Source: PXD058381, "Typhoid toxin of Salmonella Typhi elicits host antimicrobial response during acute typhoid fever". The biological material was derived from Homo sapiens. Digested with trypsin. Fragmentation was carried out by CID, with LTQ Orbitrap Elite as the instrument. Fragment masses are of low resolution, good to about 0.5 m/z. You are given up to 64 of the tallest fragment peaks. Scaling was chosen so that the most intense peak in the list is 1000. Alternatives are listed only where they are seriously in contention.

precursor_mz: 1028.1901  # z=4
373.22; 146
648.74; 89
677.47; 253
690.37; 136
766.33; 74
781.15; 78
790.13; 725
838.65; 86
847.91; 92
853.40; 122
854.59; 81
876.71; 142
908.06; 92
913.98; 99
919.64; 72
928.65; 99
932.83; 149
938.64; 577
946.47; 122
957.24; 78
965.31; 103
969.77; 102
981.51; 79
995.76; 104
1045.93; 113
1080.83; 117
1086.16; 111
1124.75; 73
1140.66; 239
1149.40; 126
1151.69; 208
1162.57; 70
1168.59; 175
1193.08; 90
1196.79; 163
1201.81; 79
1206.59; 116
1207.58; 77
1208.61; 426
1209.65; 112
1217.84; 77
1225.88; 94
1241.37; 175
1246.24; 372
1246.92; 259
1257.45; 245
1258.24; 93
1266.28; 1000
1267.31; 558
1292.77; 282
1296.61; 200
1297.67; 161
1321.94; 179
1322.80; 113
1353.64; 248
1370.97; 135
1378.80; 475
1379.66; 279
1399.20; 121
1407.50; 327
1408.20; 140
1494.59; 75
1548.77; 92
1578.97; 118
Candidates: {"FSPATHPSEGLEENYC[Carbamidomethyl]RNPDNDPQGPWC[Carbamidomethyl]YTTDPEK as its M+1 isotope": "moderate, 80%", "none of these": "very weak, 20%"}
Measured neutral mass: 4108.731 Da (M+1 peak)
Peak identities:
y3+	373.22
y6+	690.37
y7+	853.40
y10+	1296.61
y10++	648.74
y11+	1353.64
y11++	677.47
y13++	790.13
y20++	1225.88
b18++	1045.93
b20++	1151.69
b21++	1208.61
b22++	1266.28
b24++	1378.80
b24+++	919.64
b25++	1407.50
b25+++	938.64
b27++	1548.77
b29+++	1140.66
b32+++	1246.24
y7+ isotope	854.59
y10+ isotope	1297.67